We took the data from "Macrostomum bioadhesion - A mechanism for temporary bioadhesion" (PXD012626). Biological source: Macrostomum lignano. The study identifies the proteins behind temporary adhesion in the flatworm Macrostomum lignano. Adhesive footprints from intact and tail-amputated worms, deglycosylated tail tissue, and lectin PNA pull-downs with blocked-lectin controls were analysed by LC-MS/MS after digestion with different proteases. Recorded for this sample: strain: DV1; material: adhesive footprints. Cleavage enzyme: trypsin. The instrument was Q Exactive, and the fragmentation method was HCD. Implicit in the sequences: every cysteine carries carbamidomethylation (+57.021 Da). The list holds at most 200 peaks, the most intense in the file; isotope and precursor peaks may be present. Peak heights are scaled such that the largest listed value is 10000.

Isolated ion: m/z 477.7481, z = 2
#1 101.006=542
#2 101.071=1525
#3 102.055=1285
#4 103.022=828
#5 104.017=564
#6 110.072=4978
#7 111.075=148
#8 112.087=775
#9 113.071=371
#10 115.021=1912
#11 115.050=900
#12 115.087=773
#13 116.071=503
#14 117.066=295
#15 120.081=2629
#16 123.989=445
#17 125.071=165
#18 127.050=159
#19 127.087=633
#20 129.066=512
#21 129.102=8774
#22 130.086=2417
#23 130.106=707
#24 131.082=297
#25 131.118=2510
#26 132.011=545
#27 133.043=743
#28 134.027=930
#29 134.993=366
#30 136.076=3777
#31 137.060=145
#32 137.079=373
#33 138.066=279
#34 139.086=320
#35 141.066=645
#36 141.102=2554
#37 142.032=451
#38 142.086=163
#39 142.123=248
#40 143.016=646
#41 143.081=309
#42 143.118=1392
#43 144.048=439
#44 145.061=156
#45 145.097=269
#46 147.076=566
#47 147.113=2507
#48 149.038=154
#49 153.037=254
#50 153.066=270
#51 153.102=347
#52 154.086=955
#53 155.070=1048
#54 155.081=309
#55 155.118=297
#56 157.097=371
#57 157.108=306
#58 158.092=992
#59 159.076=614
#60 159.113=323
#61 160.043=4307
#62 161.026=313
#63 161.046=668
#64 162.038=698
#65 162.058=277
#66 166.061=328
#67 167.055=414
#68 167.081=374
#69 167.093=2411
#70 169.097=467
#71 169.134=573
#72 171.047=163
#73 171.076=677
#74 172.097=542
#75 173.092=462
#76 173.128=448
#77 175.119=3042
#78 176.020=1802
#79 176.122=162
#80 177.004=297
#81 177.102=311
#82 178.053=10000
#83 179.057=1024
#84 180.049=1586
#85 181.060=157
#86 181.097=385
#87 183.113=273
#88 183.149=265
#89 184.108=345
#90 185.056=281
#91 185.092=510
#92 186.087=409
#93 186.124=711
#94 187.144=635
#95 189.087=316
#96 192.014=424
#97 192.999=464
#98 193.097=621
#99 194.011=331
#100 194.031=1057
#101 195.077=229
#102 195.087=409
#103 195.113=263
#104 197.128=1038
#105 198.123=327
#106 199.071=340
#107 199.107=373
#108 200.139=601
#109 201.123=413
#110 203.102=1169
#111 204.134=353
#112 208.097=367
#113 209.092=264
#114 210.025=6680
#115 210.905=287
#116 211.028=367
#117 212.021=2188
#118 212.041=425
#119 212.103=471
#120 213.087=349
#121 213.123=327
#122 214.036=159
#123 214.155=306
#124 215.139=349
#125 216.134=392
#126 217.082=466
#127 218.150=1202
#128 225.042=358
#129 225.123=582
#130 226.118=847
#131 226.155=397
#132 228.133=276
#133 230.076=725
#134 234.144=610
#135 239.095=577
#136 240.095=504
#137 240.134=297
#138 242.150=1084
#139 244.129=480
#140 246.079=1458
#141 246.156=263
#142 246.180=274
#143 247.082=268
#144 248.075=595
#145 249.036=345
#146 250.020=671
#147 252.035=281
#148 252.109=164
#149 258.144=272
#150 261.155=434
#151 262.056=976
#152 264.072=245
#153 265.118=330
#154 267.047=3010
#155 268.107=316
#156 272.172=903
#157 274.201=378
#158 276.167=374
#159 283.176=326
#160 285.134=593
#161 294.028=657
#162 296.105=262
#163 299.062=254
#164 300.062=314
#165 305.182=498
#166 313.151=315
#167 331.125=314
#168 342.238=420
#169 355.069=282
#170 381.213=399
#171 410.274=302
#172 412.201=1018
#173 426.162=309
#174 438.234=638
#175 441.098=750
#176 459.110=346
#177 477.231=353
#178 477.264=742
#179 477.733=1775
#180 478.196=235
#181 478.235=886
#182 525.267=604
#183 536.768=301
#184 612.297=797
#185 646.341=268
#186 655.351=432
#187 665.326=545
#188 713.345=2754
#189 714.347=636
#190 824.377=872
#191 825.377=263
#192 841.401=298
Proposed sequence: IQTSSGYAK
Confidence: 99%
Formula: C41H67N11O15
Calculated monoisotopic mass: 953.4818 Da
Precursor mass error: -0.2 ppm
Intensity explained: 21%
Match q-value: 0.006
Observed mass: 953.482 Da
Order not shown by the fragments: none
Peaks accounted for:
- 147.113: y1
- 218.150: y2
- 381.213: y3
- 438.234: y4
- 525.267: y5
- 612.297: y6
- 713.345: y7
- 841.401: y8
- 242.150: b2
- 129.102: y1-H2O
- 130.086: y1-NH3
- 200.139: y2-H2O
- 201.123: y2-NH3
- 824.377: y8-NH3
- 412.201: y8-H2O^2+
- 225.123: b2-NH3
- 214.155: a2
- 101.071: imm. Q
- 136.076: imm. Y
- 130.106: y1-H2O 13C
- 137.079: imm. Y 13C
- 714.347: y7 13C
- 825.377: y8-NH3 13C